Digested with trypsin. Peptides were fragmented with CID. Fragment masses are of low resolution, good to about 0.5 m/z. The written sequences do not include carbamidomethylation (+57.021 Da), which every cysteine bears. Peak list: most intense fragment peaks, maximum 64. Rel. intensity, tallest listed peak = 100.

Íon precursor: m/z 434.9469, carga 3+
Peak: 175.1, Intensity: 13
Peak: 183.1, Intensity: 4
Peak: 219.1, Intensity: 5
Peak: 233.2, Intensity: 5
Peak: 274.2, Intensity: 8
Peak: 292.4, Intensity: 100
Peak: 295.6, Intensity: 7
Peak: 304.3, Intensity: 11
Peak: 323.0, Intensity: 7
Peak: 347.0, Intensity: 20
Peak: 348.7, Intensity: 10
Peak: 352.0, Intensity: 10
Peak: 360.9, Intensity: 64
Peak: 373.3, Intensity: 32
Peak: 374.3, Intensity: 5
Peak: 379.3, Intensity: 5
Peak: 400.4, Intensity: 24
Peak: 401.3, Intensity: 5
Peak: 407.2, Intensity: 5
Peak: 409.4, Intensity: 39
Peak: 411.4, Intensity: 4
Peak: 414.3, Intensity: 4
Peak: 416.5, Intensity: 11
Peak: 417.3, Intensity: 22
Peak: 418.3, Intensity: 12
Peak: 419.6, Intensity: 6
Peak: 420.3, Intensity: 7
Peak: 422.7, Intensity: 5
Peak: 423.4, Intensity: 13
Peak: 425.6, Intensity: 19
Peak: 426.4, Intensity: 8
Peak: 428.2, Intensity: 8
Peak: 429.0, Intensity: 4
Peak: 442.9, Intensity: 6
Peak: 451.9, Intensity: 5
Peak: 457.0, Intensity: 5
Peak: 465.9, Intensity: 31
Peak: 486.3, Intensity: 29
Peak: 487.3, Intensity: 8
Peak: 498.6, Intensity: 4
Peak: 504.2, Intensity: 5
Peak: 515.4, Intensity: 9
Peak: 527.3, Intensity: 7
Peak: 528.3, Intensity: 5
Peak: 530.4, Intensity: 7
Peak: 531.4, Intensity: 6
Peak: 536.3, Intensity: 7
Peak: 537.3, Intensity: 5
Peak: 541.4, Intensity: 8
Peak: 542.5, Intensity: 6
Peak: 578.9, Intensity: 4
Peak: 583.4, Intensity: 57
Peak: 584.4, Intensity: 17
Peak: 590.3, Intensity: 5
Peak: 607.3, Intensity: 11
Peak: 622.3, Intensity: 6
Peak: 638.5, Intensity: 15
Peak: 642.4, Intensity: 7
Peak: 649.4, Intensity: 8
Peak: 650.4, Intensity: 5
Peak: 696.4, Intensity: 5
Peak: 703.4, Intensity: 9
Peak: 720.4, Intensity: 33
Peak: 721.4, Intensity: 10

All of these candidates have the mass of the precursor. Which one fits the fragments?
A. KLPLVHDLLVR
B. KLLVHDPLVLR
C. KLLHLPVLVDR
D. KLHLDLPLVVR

Choice D, KLHLDLPLVVR. b and y ions matched in the spectrum: 6 for A, 3 for B, 4 for C and 17 for D.

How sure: secure, 99%
Fragment matches: y1 (175.1) | y2 (274.2) | y3 (373.3) | y4 (486.3) | y5 (583.4) | y5^2 (292.4) | y6 (696.4) | b3 (379.3) | b5 (607.3) | b5^2 (304.3) | b6 (720.4) | b6^2 (360.9) | b7^2 (409.4) | b8^2 (465.9) | b9^2 (515.4) | b6-NH3 (703.4) | b7-H2O^2 (400.4) | y3+i (374.3) | y4+i (487.3) | y5+i (584.4) | b6+i (721.4)